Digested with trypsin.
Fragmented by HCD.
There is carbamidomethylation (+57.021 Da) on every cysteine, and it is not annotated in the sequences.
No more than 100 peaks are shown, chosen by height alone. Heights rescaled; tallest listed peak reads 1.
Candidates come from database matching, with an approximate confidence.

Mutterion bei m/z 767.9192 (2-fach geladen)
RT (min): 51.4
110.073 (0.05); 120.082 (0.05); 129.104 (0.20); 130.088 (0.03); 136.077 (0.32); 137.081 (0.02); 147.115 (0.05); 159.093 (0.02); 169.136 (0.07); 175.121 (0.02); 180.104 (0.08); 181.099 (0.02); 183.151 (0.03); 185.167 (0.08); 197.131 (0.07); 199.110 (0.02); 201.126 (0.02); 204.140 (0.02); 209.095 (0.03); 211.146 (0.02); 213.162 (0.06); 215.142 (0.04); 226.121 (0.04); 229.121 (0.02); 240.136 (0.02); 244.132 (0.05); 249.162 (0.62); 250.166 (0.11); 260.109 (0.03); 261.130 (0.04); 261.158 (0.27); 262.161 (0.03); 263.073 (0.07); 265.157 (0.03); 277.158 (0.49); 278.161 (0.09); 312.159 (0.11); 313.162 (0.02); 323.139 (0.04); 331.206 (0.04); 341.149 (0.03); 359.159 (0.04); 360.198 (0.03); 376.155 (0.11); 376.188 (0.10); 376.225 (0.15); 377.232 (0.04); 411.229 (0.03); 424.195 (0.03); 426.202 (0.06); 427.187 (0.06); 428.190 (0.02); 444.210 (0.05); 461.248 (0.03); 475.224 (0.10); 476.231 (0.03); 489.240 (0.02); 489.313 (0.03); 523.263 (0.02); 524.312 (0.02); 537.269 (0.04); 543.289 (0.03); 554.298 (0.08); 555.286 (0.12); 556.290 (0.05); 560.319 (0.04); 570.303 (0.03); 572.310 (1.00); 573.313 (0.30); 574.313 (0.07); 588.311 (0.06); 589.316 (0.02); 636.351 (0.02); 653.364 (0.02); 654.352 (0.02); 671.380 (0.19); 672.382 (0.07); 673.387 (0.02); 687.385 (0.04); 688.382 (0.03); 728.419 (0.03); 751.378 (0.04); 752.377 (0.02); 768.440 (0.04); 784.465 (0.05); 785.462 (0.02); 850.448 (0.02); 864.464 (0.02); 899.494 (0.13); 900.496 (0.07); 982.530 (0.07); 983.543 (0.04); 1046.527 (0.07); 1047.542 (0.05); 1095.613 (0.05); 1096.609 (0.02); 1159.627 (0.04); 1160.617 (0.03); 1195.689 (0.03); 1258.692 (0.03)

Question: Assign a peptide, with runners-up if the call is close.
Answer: YIVLM(+15.99)DIVPVDNK - very high, 99%

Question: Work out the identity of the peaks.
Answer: 129.10 y1-H2O, 130.09 y1-NH3, 136.08 imm(Y), 137.08 imm(Y) isotope, 147.12 y1, 169.14 int(VP-CO), 185.17 int(IV-CO), 197.13 int(VP), 201.13 int(DI-CO), 213.16 int(IV), 229.12 int(DI), 244.13 y2-NH3, 249.16 a2, 250.17 a2 isotope, 261.13 int(LM(+15.99)), 261.16 y2, 262.16 y2 isotope, 263.07 int(M(+15.99)D), 277.16 b2, 278.16 b2 isotope, 312.16 int(PVD), 313.16 int(PVD) isotope, 359.16 y3-NH3, 360.20 int(VLM(+15.99)), 376.16 int(LM(+15.99)D), 376.19 y3, 376.23 b3, 377.23 b3 isotope, 411.23 int(VPVD), 426.20 int(PVDN), 489.24 int(LM(+15.99)DI), 489.31 b4, 554.30 y5-H2O, 555.29 y5-NH3, 556.29 y5-NH3 isotope, 572.31 y5, 573.31 y5 isotope, 574.31 y5 2nd isotope, 636.35 b5, 653.36 y6-H2O, 654.35 y6-NH3, 671.38 y6, 672.38 y6 isotope, 673.39 y6 2nd isotope, 751.38 b6, 752.38 b6 isotope, 784.47 y7, 785.46 y7 isotope, 864.46 b7, 899.49 y8, 900.50 y8 isotope, 982.53 y9-CH4SO, 1046.53 y9, 1095.61 y10-CH4SO, 1096.61 y10-CH4SO isotope, 1159.63 y10, 1258.69 y11

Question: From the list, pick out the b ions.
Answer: b2, b3, b4, b5, b6 and b7.